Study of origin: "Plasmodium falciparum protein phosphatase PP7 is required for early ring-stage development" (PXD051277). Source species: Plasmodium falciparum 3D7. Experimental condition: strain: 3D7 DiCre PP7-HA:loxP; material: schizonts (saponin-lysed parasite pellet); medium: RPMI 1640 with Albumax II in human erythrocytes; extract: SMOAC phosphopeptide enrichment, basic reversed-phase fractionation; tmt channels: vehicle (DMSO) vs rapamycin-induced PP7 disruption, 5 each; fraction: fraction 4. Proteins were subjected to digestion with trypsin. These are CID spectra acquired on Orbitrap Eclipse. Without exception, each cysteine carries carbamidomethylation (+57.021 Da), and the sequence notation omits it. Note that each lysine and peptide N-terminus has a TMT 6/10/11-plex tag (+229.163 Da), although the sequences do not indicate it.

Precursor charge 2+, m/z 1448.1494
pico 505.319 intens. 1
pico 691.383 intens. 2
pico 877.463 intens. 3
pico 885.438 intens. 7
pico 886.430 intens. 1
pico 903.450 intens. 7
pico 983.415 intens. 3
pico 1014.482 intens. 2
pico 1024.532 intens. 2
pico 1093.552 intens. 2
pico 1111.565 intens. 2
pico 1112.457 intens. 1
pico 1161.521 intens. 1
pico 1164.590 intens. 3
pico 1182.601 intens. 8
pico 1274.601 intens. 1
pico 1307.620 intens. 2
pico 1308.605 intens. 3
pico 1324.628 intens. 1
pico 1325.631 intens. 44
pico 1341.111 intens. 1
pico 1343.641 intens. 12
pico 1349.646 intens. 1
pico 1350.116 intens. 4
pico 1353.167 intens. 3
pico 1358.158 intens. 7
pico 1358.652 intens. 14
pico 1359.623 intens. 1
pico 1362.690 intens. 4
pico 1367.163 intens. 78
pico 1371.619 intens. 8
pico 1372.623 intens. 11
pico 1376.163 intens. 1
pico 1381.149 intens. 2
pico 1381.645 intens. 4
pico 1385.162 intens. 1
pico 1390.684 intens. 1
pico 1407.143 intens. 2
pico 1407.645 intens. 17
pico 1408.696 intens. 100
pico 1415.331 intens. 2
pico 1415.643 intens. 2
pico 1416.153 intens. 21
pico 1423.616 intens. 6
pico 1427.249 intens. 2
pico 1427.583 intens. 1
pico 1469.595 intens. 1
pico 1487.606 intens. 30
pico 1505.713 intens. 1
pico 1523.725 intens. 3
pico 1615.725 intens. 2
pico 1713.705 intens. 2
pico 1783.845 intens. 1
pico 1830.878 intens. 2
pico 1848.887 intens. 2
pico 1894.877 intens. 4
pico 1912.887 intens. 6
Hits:
- SNS[+79.9663]RNDEM[+15.9949]LDPEASFWGEEK (55%)
- S[+79.9663]NSRNDEM[+15.9949]LDPEASFWGEEK (45%)
Positional isomers that this scan does not fully resolve.
Protein match: Apical membrane antigen 1 (PF3D7_1133400, Q7KQK5)
Peak labels, assuming the first: y2 at 505.319 | y4 at 691.383 | y5 at 877.463 | y6 at 1024.532 | y7 at 1111.565 | y8 at 1182.601 | y10 at 1408.696 | y11 at 1523.725 | y13 at 1783.845 | y14 at 1912.887 | b6 at 983.415 | b7 at 1112.457 | b10 at 1487.606 | b12 at 1713.705 | y7-H2O at 1093.552 | y8-H2O at 1164.590 | y10-H2O at 1390.684 | y11-H2O at 1505.713 | y14-CH4SO at 1848.887 | y14-H2O at 1894.877 | b6-H3PO4 at 885.438 | b7-H3PO4 at 1014.482 | b8-H3PO4 at 1161.521 | b9-H3PO4 at 1274.601 | b10-CH4SO at 1423.616 | b10-H2O at 1469.595 | b12-H3PO4 at 1615.725 | precursor-CH4SO++ at 1416.153